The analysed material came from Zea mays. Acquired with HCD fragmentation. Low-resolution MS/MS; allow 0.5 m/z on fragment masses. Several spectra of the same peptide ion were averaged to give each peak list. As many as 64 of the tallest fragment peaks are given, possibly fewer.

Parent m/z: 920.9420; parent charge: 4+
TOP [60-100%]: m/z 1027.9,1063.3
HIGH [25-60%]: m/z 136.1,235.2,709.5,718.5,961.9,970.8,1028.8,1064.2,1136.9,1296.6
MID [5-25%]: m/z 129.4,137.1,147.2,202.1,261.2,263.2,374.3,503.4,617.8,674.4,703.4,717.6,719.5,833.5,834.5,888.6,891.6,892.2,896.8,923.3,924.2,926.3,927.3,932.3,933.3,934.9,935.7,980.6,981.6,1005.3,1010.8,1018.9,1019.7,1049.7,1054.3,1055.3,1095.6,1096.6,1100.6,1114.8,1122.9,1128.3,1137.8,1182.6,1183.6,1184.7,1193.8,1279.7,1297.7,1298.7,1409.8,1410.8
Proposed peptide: YVTASTNHILHTLSQDSANAFINSDFDSQEINK
Estimated confidence: 0.99
Intensity explained: 60%
Peak identities:
136.1	Y immonium
147.2	y1
235.2	a2
261.2	y2
263.2	b2
374.3	y3
503.4	y4
617.8	b17-18^3
709.5	a7 or b20^3
717.6	b13-18^2
718.5	y6
719.5	y6 M+1
833.5	y7
891.6	b16^2
934.9	b17^2
970.8	b18^2
980.6	y8
981.6	y8 M+1
1027.9	b19^2
1063.3	b20^2
1095.6	y9
1096.6	y9 M+1
1100.6	b10
1136.9	b21^2
1182.6	y10
1183.6	y10 M+1
1279.7	y11-17
1296.6	y11
1297.7	y11 M+1
1409.8	y12
1410.8	y12 M+1